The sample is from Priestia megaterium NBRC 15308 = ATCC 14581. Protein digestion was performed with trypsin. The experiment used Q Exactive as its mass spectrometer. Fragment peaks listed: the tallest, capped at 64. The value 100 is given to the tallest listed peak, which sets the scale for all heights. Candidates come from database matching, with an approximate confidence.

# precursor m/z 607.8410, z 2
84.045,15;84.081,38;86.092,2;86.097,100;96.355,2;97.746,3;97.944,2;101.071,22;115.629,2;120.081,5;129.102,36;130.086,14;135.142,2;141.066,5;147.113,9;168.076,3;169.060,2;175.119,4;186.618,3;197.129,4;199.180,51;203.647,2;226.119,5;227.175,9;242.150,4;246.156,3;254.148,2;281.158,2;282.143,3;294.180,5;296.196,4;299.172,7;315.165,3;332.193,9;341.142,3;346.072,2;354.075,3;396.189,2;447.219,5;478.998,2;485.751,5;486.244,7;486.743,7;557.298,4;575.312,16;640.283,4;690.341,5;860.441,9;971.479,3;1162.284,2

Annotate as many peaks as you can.
147.11 = y1 +K; 332.19 = y3 +NA; 447.22 = y4 +D; 575.31 = y5 +K; 690.34 = y6 +D; 860.44 = y8 +GI; 227.18 = b2 +LI; 129.10 = y1-H2O; 130.09 = y1-NH3; 315.17 = y3-NH3; 557.30 = y5-H2O; 971.48 = y9-NH3; 485.75 = y9-H2O²⁺; 486.24 = y9-NH3²⁺; 199.18 = a2; 242.15 = internal IQ; 299.17 = internal IQG; 84.05 = immonium Q-NH3; 84.08 = immonium K-NH3; 86.10 = immonium L/I; 101.07 = immonium Q; 486.74 = y9-NH3²⁺ isotope

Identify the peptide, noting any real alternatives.
#1 LIQGIDKDNAK | 0.99

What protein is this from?
Nucleotide-binding protein BG04_2957 (BG04_2957, A0A0B6AL62), residues 99 to 109.

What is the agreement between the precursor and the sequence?
From the calculated m/z, 607.8406, an error of +0.7 ppm follows.

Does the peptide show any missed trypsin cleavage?
1 (after K7).

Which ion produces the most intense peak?
mz=86.097; ion=immonium L/I; description=the immonium ion of leucine or isoleucine